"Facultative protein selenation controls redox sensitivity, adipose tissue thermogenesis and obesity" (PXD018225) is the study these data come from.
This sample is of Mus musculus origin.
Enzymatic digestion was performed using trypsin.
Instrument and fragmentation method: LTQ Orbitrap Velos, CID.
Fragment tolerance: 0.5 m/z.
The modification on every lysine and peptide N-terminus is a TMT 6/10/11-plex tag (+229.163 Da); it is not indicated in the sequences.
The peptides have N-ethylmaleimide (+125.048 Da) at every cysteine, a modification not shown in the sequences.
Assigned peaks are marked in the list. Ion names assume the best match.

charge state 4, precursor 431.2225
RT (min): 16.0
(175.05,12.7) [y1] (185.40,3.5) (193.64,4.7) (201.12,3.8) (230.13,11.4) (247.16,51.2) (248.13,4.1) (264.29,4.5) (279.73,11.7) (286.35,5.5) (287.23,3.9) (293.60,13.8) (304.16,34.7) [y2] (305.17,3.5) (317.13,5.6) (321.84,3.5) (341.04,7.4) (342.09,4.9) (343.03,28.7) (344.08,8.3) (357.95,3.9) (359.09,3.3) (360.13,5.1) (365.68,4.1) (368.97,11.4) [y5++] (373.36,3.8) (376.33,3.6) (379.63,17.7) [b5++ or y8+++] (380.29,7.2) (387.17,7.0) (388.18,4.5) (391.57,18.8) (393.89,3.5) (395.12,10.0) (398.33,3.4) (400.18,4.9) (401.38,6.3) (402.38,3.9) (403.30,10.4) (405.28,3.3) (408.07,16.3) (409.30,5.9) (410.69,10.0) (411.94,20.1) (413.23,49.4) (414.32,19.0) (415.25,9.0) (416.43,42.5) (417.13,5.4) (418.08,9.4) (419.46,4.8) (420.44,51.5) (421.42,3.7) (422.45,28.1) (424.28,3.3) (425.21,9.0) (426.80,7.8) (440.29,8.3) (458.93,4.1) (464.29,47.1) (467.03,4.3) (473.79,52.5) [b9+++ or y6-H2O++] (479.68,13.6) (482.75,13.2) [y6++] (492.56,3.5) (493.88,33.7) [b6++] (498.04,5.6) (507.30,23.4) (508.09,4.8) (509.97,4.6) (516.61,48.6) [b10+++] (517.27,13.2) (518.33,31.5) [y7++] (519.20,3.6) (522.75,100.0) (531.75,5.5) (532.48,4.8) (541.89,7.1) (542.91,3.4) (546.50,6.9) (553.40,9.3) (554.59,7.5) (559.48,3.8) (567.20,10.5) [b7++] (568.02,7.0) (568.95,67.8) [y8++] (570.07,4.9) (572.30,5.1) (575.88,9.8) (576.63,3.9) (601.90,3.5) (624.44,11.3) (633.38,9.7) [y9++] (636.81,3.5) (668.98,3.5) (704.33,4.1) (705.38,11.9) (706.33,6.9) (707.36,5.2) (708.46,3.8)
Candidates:
1. RAETACFREER	99%
Mods: only the fixed ones; Elemental formula: C69[13C]4H117N22[15N]O23S; Monoisotopic mass: 1720.8518 Da; Explained intensity: 27%; Bonds covered: 8 of 10; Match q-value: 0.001; Measured neutral mass: 1720.861 Da